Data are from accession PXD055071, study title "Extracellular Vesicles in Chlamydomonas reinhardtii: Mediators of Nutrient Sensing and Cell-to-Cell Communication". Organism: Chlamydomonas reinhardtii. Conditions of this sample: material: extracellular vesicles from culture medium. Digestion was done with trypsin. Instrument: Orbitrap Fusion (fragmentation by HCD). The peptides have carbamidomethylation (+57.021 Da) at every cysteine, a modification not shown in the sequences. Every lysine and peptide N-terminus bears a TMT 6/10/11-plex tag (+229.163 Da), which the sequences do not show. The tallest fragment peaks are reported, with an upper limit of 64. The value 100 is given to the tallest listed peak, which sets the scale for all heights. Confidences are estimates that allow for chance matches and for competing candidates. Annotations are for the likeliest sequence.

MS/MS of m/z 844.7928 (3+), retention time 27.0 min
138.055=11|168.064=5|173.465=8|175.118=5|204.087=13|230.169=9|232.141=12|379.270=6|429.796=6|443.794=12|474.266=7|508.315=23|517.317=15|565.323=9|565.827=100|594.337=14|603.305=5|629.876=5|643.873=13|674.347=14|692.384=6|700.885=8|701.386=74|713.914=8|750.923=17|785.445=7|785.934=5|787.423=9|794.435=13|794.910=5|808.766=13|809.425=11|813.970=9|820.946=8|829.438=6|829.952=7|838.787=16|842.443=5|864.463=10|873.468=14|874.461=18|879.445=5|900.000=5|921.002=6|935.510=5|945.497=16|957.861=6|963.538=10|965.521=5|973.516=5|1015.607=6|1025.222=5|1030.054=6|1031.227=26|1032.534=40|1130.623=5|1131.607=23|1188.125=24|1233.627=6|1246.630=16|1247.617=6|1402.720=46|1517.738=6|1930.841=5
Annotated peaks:
  175.118 y1 +R
  232.141 y2 +G
  474.266 y4 +LE
  603.305 y5 +E
  674.347 y6 +A
  787.423 y7 +I
  874.461 y8 +S
  945.497 y9 +A
  1032.534 y10 +S
  1131.607 y11 +V
  1246.630 y12 +D
  1402.720 y14 +GV
  1517.738 y15 +N[+0.9840]
  379.270 b3^2+ +KVA
  443.794 b4^2+ +E
  1015.607 b5 +E
  508.315 b5^2+
  565.827 b6^2+ +N[+0.9840]
  594.337 b7^2+ +G
  643.873 b8^2+ +V
  701.386 b9^2+ +D
  750.923 b10^2+ +V
  794.435 b11^2+ +S
  829.952 b12^2+ +A
  873.468 b13^2+ +S
  965.521 b15^2+ +IA
  1030.054 b16^2+ +E
  692.384 b9-H2O^2+
  785.934 b11-NH3^2+
  820.946 b12-H2O^2+
  864.463 b13-H2O^2+
  921.002 b14-H2O^2+
  838.787 p-H2O^3+
  230.169 cleaved tag
Candidate sequences: {"KVAEEN[+0.9840]GVDVSASIAELEGR": 0.99}
Mods: deamidation on N6; Molecular formula: C102[13C]8H184N26[15N]2O39; Intensity explained: 69%; Backbone bonds with an ion: 16 of 19; From protein: acetyl-CoA carboxytransferase (CHLRE_12g519100v5, A8J646); Residues: 91-110; Organism: Chlamydomonas reinhardtii